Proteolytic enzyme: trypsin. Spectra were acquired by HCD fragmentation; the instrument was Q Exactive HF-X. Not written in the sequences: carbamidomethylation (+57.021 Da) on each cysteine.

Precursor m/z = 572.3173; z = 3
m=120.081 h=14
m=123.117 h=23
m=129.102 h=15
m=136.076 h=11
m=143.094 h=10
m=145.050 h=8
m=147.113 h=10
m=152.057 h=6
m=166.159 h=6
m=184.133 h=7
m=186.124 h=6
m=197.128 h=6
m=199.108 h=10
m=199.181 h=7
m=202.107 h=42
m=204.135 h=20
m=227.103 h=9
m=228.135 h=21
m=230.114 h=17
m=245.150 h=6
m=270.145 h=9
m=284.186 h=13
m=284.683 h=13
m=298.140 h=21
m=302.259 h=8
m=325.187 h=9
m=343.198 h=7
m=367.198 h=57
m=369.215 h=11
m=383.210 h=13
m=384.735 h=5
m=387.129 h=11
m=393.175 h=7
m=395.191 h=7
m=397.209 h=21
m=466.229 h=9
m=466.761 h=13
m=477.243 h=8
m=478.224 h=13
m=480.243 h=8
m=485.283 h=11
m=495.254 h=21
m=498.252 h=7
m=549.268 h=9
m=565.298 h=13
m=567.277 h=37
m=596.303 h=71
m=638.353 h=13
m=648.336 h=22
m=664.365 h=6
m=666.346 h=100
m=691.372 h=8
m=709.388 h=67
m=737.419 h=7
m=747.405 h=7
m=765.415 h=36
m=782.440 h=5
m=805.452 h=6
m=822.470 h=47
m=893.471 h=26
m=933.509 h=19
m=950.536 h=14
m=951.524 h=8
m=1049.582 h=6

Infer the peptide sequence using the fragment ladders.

Precursor m/z 572.3173 at 3+ works out to 1713.930 Da neutral mass.

y series from the C-terminal end, starting value H2O + H+ (19.018):
y1 147.113: +128.095 = K
y2 204.135: +57.022 = G
y4 495.254: +291.119 = perhaps Q + Y (order unknown)
y5 596.303: +101.049 = T
y6 709.388: +113.085 = L/I
y7 822.470: +113.082 = L/I
y8 950.536: +128.066 = Q
End of the y ladder to MH+: 764.40 = a gap (residues unknown)

b series (read from the N-terminus; start 1.007, a proton):
b2 199.108: +198.101 = perhaps P + T (order unknown)
b3 270.145: +71.037 = A
b4 367.198: +97.053 = P
b6 567.277: +200.079 = perhaps A + E (order unknown)
b7 666.346: +99.069 = V
b8 765.415: +99.069 = V
b9 893.471: +128.056 = Q

Result: [198.101]AP[200.079]VVQLLT[291.119]GK, incomplete where a mass is shown. L stands for leucine or isoleucine, which have the same mass.

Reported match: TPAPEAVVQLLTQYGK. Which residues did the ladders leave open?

198.101: TP, 198.100 by calculation
200.079: EA, 200.080 by calculation
291.119: QY, 291.122 by calculation
Total: 1713.930 Da calculated, 1713.930 Da from the precursor.

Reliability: very strong
Identified fragments: 129.102 [y1-H2O+], 136.076 [Y immonium], 147.113 [y1+], 186.124 [y2-H2O+], 199.108 [b2+], 204.135 [y2+], 227.103 [int(PE)], 228.135 [int(VQ)], 230.114 [int(TQ)], 270.145 [b3+], 298.140 [int(APE)], 325.187 [int(LTQ-H2O)], 343.198 [int(LTQ)], 367.198 [b4+], 393.175 [int(TQY)], 395.191 [int(PAPE)], 397.209 [int(PEAV)], 466.229 [int(PAPEA)], 466.761 [y8-H2O++], 477.243 [y4-H2O+], 478.224 [b5-H2O+], 495.254 [y4+], 549.268 [b6-H2O+], 565.298 [int(PAPEAV)], 567.277 [b6+], 596.303 [y5+], 638.353 [a7+], 648.336 [b7-H2O+], 666.346 [b7+], 691.372 [y6-H2O+], 709.388 [y6+], 737.419 [a8+], 747.405 [b8-H2O+], 765.415 [b8+], 805.452 [y7-NH3+], 822.470 [y7+], 893.471 [b9+], 933.509 [y8-NH3+], 950.536 [y8+]